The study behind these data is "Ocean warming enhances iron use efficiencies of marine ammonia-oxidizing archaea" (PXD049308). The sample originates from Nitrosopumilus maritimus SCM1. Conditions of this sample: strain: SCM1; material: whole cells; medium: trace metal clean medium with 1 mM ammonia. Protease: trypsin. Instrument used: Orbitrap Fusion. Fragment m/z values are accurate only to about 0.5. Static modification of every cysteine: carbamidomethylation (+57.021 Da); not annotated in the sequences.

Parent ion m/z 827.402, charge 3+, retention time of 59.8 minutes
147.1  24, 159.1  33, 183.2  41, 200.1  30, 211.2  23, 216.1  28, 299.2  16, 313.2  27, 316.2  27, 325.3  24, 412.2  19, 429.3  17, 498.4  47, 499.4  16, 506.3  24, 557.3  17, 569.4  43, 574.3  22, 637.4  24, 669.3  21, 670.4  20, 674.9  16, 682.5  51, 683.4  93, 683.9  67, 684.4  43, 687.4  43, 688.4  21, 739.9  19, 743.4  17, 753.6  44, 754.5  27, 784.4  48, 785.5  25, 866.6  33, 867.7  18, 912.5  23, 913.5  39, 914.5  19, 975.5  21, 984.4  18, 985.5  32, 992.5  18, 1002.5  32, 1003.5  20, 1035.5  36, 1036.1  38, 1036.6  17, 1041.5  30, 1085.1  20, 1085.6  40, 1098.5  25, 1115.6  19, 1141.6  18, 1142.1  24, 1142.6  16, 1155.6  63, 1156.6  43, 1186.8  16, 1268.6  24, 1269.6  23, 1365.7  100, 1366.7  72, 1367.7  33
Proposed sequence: NTTEQIWELPLNQEFMDMIK (very high, 99%)
Modified residues: none
Theoretical neutral mass: 2479.1763 Da
Intensity explained: 52%
Cleavages seen: 13 of 19
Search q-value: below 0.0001
Protein: Probable cytosol aminopeptidase (pepA, A9A408)
Protein's organism: Nitrosopumilus maritimus
Observed mass: 2479.184 Da
Marked peaks:
147.1 y1
159.1 W immonium
216.1 b2
299.2 b3-H2O
429.3 b4-NH3
506.3 y4
557.3 b5-NH3
574.3 b5
637.4 y5
669.3 b6-H2O
683.4 y11(2+)
687.4 b6
688.4 b6 iso1
739.9 y12(2+)
784.4 y6
785.5 y6 iso1
913.5 y7
914.5 y7 iso1
984.4 b8-H2O
985.5 b8-NH3
1002.5 b8
1003.5 b8 iso1
1041.5 y8
1098.5 b9-NH3
1115.6 b9
1155.6 y9
1156.6 y9 iso1
1268.6 y10
1269.6 y10 iso1
1365.7 y11
1366.7 y11 iso1